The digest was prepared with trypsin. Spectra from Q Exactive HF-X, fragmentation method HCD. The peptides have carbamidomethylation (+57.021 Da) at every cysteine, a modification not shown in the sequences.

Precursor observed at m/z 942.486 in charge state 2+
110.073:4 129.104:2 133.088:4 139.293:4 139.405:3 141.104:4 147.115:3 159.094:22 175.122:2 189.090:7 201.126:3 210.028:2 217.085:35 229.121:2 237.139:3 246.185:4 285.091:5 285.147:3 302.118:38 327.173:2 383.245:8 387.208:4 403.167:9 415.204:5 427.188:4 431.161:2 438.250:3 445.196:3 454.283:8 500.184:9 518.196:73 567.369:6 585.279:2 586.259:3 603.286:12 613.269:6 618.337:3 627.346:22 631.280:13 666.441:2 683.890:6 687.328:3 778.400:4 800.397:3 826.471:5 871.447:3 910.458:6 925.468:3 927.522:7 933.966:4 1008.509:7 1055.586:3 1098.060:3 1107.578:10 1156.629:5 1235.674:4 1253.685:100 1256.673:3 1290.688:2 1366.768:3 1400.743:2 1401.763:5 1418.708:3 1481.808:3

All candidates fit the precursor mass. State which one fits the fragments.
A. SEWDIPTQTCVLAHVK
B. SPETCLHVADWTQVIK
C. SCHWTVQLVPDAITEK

Candidate A: SEWDIPTQTCVLAHVK.

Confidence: firm
What each peak is:
110.073,Imm-H
129.104,y1-H2O+
147.115,y1+
159.094,Imm-W
189.090,a2+
201.126,int. DI-CO
217.085,b2+
229.121,int. DI
237.139,int. HV
246.185,y2+
302.118,int. WD
327.173,int. PTQ
383.245,y3+
403.167,b3+
415.204,int. WDI
431.161,int. EWD
454.283,y4+
500.184,b4-H2O+
518.196,b4+
567.369,y5+
603.286,a5+
613.269,b5-H2O+
618.337,y11-H2O++
627.346,y11++
631.280,b5+
666.441,y6+
683.890,y12++
687.328,int. PTQTCV
826.471,y7+
927.522,y8+
933.966,parent-NH3++
1055.586,y9+
1156.629,y10+
1235.674,y11-H2O+
1253.685,y11+
1366.768,y12+
1481.808,y13+